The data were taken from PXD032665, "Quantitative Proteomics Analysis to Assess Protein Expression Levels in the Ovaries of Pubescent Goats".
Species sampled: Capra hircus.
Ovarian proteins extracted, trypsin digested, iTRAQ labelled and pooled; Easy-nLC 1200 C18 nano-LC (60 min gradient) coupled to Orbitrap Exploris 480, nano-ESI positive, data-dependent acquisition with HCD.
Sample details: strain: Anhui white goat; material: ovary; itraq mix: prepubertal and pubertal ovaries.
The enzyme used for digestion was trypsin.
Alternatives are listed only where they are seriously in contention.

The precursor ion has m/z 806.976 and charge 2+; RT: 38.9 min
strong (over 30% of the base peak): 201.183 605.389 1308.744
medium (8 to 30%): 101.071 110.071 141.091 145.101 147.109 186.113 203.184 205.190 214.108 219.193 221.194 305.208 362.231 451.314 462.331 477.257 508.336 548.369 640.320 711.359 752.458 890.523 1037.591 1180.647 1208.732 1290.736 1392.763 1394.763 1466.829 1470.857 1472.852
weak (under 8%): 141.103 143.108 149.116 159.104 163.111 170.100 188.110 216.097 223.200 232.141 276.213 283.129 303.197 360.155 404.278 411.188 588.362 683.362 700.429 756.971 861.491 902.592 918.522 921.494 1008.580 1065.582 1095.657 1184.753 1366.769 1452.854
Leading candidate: (+304.21)-GDYAPILQK(+304.21)
Chance of being right: 0.90
Chemical formula: C60[13C]14H121N17[15N]2O20 | Backbone bonds with an ion: 6 of 8 | Order not shown by the fragments: P5-I6, L7-Q8
Fragment assignments: 451.31 [y1]; 902.59 [y5]; 362.23 [b1]; 477.26 [b2]; 640.32 [b3]; 711.36 [b4]; 921.49 [b6]; 683.36 [a4]; 101.07 [Q immonium]; 305.21 [intact tag]